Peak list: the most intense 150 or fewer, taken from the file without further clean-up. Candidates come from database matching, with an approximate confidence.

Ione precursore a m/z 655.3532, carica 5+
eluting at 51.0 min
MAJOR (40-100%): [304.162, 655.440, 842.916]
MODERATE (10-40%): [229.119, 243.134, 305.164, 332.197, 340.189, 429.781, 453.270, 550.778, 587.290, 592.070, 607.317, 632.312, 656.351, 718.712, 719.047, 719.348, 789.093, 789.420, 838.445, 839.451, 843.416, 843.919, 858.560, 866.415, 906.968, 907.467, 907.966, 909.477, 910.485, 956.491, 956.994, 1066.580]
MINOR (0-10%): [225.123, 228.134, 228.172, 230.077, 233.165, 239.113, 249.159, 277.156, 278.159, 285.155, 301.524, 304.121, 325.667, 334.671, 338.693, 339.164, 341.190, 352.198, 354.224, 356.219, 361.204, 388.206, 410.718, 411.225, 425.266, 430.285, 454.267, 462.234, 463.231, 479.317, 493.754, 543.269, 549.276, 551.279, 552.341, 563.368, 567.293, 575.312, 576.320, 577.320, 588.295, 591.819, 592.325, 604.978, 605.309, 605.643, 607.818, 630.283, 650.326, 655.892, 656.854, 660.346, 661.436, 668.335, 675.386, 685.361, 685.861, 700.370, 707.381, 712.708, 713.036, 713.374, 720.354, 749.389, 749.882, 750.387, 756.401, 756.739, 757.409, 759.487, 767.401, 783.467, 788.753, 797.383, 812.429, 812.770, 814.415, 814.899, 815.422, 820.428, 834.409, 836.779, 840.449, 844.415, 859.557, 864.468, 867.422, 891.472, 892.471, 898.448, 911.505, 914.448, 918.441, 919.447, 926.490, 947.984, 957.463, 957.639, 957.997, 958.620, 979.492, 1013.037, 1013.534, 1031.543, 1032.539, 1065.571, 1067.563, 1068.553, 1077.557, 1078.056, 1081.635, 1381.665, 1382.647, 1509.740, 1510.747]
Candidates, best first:
1) (+57.02)-GTLTHTVAAPIEIVKGEEGVLNVTRPNDER (tentative, 45%)
2) GTLTH(+57.02)TVAAPIEIVKGEEGVLNVTRPNDER (speculative, 20%)
Localization is not certain.
Peak annotations for the leading candidate: 304.162 is y2 | 842.916 is y15^2 | 843.416 is y15^2 iso1 | 907.467 is y16^2 iso1 | 838.445 is b8 | 909.477 is b9 | 789.093 is y21^3 iso1 | 906.968 is y16^2 | 243.134 is internal-IE | 839.451 is b8 iso1 | 956.491 is y17^2 | 789.420 is y21^3 iso2 | 843.919 is y15^2 iso2 | 453.270 is internal-PIEI | 718.712 is y19^3 | 719.047 is y19^3 iso1 | 305.164 is y2 iso1 | 910.485 is b9 iso1 | 956.994 is y17^2 iso1 | 907.966 is y16^2 iso2 | 550.778 is y9^2 | 607.317 is y10^2 | 749.389 is b7-H2O | 685.361 is y12^2 | 1013.534 is y18^2 iso1 | 668.335 is b6 | 756.739 is y20^3 iso1 | 605.309 is y16^3 iso1 | 650.326 is b6-H2O | 767.401 is b7 | 228.172 is internal-VK | 812.770 is y22^3 iso1 | 788.753 is y21^3 | 1013.037 is y18^2 | 228.134 is internal-LN | 756.401 is y20^3 | 604.978 is y16^3 | 356.219 is internal-IEI | 820.428 is b8-H2O | 607.818 is y10^2 iso1 | 685.861 is y12^2 iso1 | 411.225 is internal-APIE | 630.283 is y5 | 750.387 is b7-H2O iso1 | 410.718 is b8-H2O^2 | 834.409 is y15-NH3^2 | 814.415 is y14^2 | 592.325 is b17^3 | 840.449 is b8 iso2 | 352.198 is internal-LTH | 844.415 is y15^2 iso3 | 891.472 is b9-H2O | 239.113 is internal-TH | 552.341 is internal-PIEIV | 325.667 is b6-H2O^2 | 1077.557 is y19^2 | 551.279 is y9^2 iso1 | 225.123 is internal-IE-H2O | 812.429 is y22^3 | 543.269 is y14^3 | 1078.056 is y19^2 iso1 | 947.984 is y17-NH3^2 | 493.754 is y8^2 | 898.448 is y16-NH3^2 | 605.643 is y16^3 iso2 | 567.293 is b5 | 334.671 is b6^2 | 1068.553 is y19-H2O^2 | 230.077 is internal-ND | 549.276 is b5-H2O

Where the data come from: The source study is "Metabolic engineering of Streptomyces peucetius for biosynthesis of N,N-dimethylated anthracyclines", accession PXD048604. Material from Streptomyces peucetius subsp. caesius was analysed. The proteins underwent trypsin digestion. Instrument: Q Exactive HF (fragmentation by HCD).